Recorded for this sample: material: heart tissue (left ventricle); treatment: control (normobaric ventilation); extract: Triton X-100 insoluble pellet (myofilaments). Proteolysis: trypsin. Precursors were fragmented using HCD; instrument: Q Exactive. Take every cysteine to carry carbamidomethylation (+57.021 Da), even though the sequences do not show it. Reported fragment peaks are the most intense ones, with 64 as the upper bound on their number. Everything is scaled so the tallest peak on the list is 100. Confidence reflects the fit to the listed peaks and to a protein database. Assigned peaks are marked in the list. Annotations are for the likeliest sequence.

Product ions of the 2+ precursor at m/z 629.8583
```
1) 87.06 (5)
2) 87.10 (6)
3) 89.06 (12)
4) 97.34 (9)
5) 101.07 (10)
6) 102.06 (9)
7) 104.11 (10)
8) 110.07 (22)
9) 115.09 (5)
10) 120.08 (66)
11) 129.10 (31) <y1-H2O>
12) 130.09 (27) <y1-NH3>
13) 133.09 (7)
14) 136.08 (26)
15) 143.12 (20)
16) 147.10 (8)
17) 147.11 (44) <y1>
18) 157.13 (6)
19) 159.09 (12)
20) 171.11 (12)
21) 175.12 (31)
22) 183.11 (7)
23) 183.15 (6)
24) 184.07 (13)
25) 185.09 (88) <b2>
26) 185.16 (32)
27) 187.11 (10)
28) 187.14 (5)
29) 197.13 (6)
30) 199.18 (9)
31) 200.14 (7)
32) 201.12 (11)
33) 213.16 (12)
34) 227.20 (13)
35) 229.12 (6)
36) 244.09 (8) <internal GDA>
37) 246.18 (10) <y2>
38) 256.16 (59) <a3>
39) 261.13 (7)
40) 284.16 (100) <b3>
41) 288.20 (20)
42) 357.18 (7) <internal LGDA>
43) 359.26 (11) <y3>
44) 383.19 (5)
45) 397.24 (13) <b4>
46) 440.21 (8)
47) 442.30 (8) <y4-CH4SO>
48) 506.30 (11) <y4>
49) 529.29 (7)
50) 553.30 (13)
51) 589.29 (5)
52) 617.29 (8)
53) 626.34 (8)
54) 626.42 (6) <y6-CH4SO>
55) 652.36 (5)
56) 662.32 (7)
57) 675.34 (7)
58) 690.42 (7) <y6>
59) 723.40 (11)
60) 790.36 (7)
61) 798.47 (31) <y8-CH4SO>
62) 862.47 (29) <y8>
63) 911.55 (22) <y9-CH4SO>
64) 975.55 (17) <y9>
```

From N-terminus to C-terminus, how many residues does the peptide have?
12 residues.

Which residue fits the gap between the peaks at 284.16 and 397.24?
Delta = 113.08; match: leucine or isoleucine (L/I) (residue mass 113.08).

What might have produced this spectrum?
#1 (+42.01)-AAVLGDALM(+15.99)LVK (0.99)

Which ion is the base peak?
m/z 284.16: b3, the first 3 residues (AAV), charge 1+.

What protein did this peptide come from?
Atypical kinase COQ8A, mitochondrial (COQ8A, A0A5G2R212), residues 2 to 13; number of other genes with the same peptide: 7.

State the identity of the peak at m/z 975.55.
m/z 975.55 is y9: the last 9 residues (LGDALMLVK), charge 1+.